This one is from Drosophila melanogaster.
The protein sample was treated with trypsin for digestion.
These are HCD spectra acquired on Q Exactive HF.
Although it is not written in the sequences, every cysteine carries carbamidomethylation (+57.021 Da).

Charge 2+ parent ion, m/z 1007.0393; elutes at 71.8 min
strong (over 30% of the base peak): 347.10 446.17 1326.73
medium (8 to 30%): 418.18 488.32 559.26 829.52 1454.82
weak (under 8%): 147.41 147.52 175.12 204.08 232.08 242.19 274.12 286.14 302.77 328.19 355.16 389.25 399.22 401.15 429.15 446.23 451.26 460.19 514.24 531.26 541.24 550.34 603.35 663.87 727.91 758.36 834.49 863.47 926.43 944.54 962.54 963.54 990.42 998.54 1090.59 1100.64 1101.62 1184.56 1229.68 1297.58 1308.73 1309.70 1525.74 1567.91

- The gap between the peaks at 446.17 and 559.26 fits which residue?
  Subtraction gives 113.09, which matches the residue mass of leucine or isoleucine (L/I) (113.08).

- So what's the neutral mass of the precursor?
  Mass (neutral) 2012.064 Da, computed as (m/z − 1.00728) × 2.

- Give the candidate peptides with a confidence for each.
    CADVLKPEGVDLIDVLTR (confidence 0.99)

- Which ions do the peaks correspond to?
  y1+ 175.12
a2+ 204.08
b2+ 232.08
int(LK) 242.19
int(ADV) 286.14
int(DVL) 328.19
b3+ 347.10
y3+ 389.25
int(ADVL) 399.22
a4+ 418.18
b4+ 446.17
y4+ 488.32
a5+ 531.26
b5-H2O+ 541.24
b5+ 559.26
y5+ 603.35
y12++ 663.87
y13++ 727.91
y7+ 829.52
y8+ 944.54
precursor-NH3++ 998.54
y10+ 1100.64
b11+ 1184.56
y11+ 1229.68
y12-H2O+ 1308.73
y12-NH3+ 1309.70
y12+ 1326.73
y13+ 1454.82
b14+ 1525.74
y14+ 1567.91

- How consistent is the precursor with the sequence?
  m/z (calc) = 1007.0379; error = +1.4 ppm.

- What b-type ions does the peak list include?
  b2, b3, b4, b5, b11 and b14.